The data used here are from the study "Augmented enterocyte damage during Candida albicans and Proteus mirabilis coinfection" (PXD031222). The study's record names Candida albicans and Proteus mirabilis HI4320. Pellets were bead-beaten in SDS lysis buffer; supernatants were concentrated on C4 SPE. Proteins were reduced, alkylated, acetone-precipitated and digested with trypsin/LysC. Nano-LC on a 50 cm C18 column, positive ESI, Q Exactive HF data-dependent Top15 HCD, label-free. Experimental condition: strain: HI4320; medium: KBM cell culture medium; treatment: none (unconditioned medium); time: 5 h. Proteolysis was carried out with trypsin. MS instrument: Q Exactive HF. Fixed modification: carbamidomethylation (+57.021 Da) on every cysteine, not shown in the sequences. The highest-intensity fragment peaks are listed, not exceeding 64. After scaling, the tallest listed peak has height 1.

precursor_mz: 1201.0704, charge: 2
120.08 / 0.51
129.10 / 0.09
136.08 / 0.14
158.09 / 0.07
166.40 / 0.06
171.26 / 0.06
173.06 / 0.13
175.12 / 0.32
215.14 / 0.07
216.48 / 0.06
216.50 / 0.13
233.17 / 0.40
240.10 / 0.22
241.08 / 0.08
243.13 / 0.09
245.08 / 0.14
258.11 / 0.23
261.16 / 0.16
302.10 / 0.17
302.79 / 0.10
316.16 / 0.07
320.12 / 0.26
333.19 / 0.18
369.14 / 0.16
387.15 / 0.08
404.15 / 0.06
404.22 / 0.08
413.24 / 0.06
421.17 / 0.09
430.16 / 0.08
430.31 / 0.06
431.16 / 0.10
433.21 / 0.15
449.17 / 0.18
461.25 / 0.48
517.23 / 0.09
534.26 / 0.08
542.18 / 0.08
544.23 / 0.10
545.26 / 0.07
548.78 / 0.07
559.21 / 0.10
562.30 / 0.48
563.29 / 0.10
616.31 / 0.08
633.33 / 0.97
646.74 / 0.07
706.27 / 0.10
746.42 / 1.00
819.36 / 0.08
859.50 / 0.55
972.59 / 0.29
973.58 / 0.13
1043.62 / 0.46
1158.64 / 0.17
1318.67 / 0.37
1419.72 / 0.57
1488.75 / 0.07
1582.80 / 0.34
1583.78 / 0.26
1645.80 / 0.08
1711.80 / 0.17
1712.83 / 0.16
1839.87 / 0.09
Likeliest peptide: LFGDEQEYTCDALIIATGASAR
Certainty: very high, 99%
Elemental formula: C103H161N27O37S
Theoretical neutral mass: 2400.1267 Da
Precursor error: -0.2 ppm
Matched intensity: 77%
Cleavages seen: 16 of 21
Protein: Thioredoxin reductase (trxB, B4EV88)
Protein's organism: Proteus mirabilis
Stretches of unproven order: L1-F2, G3-D4, E5-E7, S20-A21
Identified fragments: 120.08 is imm F; 136.08 is imm Y; 158.09 is y1-NH3; 173.06 is internal GD; 175.12 is y1; 233.17 is a2; 240.10 is internal EQ-H2O; 245.08 is internal DE; 258.11 is internal EQ; 261.16 is b2; 302.10 is internal GDE; 316.16 is y3-NH3; 320.12 is internal FGD; 333.19 is y3; 404.22 is y4; 413.24 is internal DALI; 421.17 is internal QEY; 430.16 is internal GDEQ; 433.21 is b4; 449.17 is internal FGDE; 461.25 is y5; 544.23 is b5-H2O; 562.30 is y6; 616.31 is y7-NH3; 633.33 is y7; 746.42 is y8; 819.36 is b7; 859.50 is y9; 972.59 is y10; 1043.62 is y11; 1158.64 is y12; 1318.67 is y13; 1419.72 is y14; 1582.80 is y15; 1839.87 is b16